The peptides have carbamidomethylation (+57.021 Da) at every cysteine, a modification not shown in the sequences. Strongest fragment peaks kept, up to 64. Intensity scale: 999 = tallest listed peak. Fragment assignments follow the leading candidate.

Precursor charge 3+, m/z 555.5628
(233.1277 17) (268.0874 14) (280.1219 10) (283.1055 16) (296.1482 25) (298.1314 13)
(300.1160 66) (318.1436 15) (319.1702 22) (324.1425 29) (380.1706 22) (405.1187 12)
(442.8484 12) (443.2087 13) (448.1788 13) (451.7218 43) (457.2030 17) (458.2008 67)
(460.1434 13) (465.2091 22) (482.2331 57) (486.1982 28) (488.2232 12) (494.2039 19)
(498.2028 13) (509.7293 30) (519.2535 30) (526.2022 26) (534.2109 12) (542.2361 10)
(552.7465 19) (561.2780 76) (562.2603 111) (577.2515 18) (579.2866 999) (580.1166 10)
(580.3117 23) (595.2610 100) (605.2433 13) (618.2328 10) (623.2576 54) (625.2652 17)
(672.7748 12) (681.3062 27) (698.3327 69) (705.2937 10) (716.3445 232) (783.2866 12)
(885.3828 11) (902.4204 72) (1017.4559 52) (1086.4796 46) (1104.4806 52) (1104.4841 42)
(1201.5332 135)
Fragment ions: y5 at 579.29; y6 at 716.34; y10 at 1201.53; y5-NH3 at 562.26; y5-H2O at 561.28; y7 at 902.42; y6-H2O at 698.33; int(PSD) at 300.12; y4 at 482.23; int(PSDWH) at 623.26; y8 at 1017.46; y9-H2O at 1086.48; y7 2+ at 451.72; y9 at 1104.48; int(WH) at 324.14; int(PSDW) at 486.20; int(SDWH) at 526.20; int(WH-CO) at 296.15; y4-NH3 at 465.21; y3 at 319.17; y9 2+ at 552.75; int(PYG) at 318.14; y7-NH3 2+ at 443.21; y11-NH3 2+ at 672.77; y7-NH3 at 885.38
Interpretation: ESSCPSDWHPYGSR
Match probability: 99%
PTMs: only the fixed ones; Calculated mass: 1663.6685 Da; Explained intensity: 78%; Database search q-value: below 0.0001; Measured neutral mass: 1663.667 Da; Order not shown by the fragments: E1-C4, G12-R14

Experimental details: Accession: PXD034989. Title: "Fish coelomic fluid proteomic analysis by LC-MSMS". Digestion protease: trypsin. Source instrument: timsTOF Pro.